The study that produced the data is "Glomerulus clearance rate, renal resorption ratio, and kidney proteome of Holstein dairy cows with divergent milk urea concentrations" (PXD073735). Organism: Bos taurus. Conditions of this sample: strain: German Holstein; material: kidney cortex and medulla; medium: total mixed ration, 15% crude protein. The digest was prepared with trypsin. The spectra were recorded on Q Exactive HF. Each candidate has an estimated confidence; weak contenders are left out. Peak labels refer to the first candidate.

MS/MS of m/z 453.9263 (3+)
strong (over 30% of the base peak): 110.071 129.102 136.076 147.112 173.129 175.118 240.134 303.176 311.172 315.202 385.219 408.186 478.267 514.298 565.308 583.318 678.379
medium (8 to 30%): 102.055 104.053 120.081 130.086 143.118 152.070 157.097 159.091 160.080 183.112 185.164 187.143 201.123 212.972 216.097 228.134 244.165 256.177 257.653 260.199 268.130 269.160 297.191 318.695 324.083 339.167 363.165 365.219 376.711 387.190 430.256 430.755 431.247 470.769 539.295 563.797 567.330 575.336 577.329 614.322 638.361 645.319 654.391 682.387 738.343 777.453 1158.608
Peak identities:
102.055: imm(E)
120.081: b2-NH3^2
129.102: y1-H2O
130.086: y1-NH3
136.076: imm(Y)
147.112: y1
201.123: y2-NH3
256.177: b2
297.191: y3-H2O
315.202: y3
385.219: b3
478.267: y4
565.308: b5-H2O
577.329: y5
583.318: b5
654.391: a6
678.379: y6
682.387: b6
777.453: y7
Peptide call: RVEPTVTVYPAK, firm
Modifications: none; Formula: C62H102N16O18; Calculated mass: 1358.7558 Da; Matched intensity: 46%; Bonds covered: 8 of 11; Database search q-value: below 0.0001; Residues the ladder does not order: R1-V2, P4-T5, P10-A11